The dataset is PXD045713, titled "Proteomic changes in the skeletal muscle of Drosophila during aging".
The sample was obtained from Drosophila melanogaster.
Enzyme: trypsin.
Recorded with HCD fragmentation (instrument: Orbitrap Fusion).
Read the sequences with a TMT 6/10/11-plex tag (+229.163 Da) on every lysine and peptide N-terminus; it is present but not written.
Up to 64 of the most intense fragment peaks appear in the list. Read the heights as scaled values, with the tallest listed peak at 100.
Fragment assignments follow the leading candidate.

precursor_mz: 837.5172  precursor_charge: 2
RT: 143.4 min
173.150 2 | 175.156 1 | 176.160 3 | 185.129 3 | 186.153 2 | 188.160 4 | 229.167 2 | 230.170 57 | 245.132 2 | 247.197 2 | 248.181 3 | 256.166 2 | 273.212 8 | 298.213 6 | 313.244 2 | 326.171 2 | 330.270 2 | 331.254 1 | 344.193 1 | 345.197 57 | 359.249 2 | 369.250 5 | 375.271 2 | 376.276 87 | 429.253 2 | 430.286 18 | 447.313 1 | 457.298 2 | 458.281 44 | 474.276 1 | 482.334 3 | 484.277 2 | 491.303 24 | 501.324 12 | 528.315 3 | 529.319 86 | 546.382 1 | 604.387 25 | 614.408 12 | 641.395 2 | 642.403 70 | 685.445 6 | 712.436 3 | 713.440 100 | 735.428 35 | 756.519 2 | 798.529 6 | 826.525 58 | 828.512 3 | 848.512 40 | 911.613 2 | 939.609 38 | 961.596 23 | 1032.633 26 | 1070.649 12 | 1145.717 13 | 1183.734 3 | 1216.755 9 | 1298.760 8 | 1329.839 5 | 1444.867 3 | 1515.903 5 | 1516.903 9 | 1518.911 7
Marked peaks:
- 376.276: y1 +K
- 491.303: y2 +D
- 604.387: y3 +L
- 735.428: y4 +M
- 848.512: y5 +L
- 961.596: y6 +I
- 1032.633: y7 +A
- 1145.717: y8 +L
- 1216.755: y9 +A
- 1329.839: y10 +L
- 345.197: b1 +D
- 458.281: b2 +L
- 529.319: b3 +A
- 642.403: b4 +L
- 713.440: b5 +A
- 826.525: b6 +I
- 939.609: b7 +L
- 1070.649: b8 +M
- 1183.734: b9 +L
- 1298.760: b10 +D
- 359.249: y1-NH3
- 474.276: y2-NH3
- 430.286: a2
- 501.324: a3
- 614.408: a4
- 685.445: a5
- 798.529: a6
- 911.613: a7
- 828.512: prec-H2O²⁺
- 185.129: internal LA
- 245.132: internal LM
- 256.166: internal ALA
- 298.213: internal LAL
- 369.250: internal LALA
- 429.253: internal AILM
- 230.170: cleaved tag
Potential peptides:
1. DLALAILMLDK (confidence 0.99)
Molecular formula: C71[13C]8H138N14[15N]2O20S
Monoisotopic mass: 1673.0203 Da
Precursor error: -0.3 ppm
Cleavages seen: 10 of 10
Measured neutral mass: 1673.020 Da
Order taken from the database: none